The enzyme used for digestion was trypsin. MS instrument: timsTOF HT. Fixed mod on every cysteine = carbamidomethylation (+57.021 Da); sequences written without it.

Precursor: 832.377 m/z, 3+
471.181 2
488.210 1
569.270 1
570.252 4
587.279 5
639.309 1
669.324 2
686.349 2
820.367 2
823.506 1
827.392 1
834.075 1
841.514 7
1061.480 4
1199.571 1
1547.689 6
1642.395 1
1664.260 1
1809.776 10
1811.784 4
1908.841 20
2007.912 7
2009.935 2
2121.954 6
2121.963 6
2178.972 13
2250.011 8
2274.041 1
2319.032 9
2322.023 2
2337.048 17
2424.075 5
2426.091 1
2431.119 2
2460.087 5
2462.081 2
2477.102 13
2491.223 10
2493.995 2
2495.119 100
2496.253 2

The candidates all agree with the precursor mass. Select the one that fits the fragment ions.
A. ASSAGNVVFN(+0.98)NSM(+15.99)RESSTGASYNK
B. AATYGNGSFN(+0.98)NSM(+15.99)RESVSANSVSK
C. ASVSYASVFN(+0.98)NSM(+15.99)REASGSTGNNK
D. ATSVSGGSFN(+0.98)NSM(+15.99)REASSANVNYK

ASSAGNVVFN(+0.98)NSM(+15.99)RESSTGASYNK, candidate A.

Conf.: probable, 85%
Competing matches: ASSAGNVVFNN(+0.98)SM(+15.99)RESSTGASYNK, outside chance, 10%
Peak annotations (top candidate): {"y6+": 639.309, "y8+": 827.392, "y11+": 1199.571, "y14+": 1547.689, "y16+": 1809.776, "y17+": 1908.841, "y18+": 2007.912, "y19+": 2121.954, "y19++": 1061.480, "y20+": 2178.972, "y21+": 2250.011, "y22+": 2337.048, "y23+": 2424.075, "b6+": 488.210, "b7+": 587.279, "b8+": 686.349, "y22-H2O+": 2319.032, "b6-NH3+": 471.181, "b7-H2O+": 569.270, "b7-NH3+": 570.252, "b8-NH3+": 669.324, "prec+": 2495.119}